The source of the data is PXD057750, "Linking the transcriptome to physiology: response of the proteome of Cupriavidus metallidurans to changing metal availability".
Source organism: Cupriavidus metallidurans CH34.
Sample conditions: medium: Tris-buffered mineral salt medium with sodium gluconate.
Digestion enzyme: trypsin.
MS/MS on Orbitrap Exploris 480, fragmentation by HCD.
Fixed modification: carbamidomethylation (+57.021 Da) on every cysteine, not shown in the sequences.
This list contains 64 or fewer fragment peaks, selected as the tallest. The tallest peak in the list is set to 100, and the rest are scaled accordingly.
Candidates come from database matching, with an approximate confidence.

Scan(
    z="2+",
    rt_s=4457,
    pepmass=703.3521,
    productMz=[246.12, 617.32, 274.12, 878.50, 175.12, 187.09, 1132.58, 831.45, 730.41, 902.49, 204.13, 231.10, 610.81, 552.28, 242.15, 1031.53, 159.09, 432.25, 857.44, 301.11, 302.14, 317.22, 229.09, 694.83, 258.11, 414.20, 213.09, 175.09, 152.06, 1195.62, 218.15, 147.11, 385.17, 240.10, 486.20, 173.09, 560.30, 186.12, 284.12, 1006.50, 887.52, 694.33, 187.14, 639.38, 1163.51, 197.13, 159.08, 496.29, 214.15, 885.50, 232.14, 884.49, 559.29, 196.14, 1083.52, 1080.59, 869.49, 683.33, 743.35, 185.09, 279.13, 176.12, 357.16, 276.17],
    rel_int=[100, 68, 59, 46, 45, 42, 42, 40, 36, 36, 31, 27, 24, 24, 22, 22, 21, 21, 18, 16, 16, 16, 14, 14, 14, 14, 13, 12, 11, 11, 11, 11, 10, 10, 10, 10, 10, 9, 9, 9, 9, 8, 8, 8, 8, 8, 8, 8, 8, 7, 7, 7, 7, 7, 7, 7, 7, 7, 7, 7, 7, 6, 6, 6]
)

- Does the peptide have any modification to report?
  Modifications to report: none.

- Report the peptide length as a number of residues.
  Number of residues: 13.

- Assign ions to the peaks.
    246.12 a2
  617.32 y6
  274.12 b2
  1132.58 y11
  831.45 y8
  730.41 y7
  902.49 y9
  204.13 y2
  231.10 internal-TE
  1031.53 y10
  159.09 Imm-W
  432.25 y4
  301.11 internal-GQD
  302.14 internal-TEA
  317.22 y3
  694.83 precursor-NH3++
  414.20 internal-LGQD
  213.09 internal-TE-H2O
  147.11 y1
  486.20 b4-H2O
  173.09 internal-AT
  560.30 y5
  186.12 y2-H2O
  284.12 internal-TEA-H2O
  884.49 y9-H2O

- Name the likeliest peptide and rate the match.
  SWTEATLGQDLGK
Chance of being right: 99%

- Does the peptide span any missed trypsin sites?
  Count: 0.